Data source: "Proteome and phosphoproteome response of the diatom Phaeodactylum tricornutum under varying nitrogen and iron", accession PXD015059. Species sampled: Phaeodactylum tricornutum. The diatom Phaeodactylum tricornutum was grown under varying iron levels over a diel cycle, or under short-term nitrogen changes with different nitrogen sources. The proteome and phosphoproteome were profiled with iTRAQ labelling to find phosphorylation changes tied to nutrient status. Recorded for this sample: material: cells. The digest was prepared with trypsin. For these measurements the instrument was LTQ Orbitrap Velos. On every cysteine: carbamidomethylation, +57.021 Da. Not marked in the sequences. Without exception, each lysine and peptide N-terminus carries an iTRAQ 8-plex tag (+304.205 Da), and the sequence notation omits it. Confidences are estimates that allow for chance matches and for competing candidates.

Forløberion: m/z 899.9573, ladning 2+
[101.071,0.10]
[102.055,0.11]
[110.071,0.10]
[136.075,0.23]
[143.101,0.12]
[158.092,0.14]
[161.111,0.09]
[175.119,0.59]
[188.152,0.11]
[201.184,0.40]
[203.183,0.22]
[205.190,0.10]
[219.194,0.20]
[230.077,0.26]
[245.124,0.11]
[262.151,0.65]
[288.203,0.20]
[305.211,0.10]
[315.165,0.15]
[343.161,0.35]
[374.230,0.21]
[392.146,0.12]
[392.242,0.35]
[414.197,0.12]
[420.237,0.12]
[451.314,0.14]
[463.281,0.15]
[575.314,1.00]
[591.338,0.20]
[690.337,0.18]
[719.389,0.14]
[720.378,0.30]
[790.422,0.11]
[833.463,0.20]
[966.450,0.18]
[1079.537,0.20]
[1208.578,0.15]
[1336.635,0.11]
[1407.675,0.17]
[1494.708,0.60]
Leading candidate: SAQELFEDALESR
Chance of being right: 0.99
Modifications: only the fixed ones; Formula: C70[13C]7H123N20[15N]O28; Mass error: -2.8 ppm; Bonds covered: 9 of 12; Protein match: Uncharacterized protein (PHATRDRAFT_47410, B7G3A3); Location: 311-323; Taxon: Phaeodactylum tricornutum; Stretches of unproven order: F6-E7, A9-E11
Peaks accounted for: 101.071 is immonium Q; 102.055 is immonium E; 158.092 is y1-NH3; 175.119 is y1; 245.124 is y2-NH3; 262.151 is y2; 305.211 is intact tag; 392.146 is int FED; 392.242 is b1; 463.281 is b2; 575.314 is y5; 591.338 is b3; 690.337 is y6; 720.378 is b4; 833.463 is b5; 966.450 is y8; 1079.537 is y9; 1208.578 is y10; 1336.635 is y11; 1407.675 is y12